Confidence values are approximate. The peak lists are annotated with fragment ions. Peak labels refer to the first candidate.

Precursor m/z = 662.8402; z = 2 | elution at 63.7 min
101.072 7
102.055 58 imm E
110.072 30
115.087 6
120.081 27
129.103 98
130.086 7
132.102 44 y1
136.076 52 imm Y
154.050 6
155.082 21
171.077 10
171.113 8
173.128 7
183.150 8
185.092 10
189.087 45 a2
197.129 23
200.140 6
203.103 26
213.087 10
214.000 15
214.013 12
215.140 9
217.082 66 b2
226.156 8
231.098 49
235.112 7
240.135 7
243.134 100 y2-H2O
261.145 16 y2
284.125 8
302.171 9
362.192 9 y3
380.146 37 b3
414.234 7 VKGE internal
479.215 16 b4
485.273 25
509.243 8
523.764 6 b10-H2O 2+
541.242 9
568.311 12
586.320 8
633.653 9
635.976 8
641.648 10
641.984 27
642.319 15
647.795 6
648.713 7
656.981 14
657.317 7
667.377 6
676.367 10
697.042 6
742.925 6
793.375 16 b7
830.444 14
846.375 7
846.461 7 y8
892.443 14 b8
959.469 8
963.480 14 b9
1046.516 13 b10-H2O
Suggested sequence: SEYVKGEVATEL [near certain]
Modified residues: none
Molecular formula: C58H93N13O22
Monoisotopic mass: 1323.6558 Da
Intensity explained: 44%
Cleavages seen: 8 of 11
Protein's organism: Homo sapiens
Residues whose order the peaks leave open: S1-E2, K5-E7

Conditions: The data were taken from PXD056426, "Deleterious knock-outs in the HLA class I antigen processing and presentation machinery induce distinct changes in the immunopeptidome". Species sampled: Homo sapiens. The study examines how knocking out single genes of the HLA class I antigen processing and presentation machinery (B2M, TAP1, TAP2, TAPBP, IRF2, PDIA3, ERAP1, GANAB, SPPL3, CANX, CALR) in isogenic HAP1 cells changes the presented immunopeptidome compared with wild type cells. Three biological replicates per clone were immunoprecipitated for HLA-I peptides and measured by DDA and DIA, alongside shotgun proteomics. Sample conditions: strain: HAP1; material: cultured cells; extract: HLA class I immunopeptides (W6/32 immunoprecipitation). The experiment did not involve protease digestion of the sample. How were the spectra acquired? On Q Exactive HF, using HCD.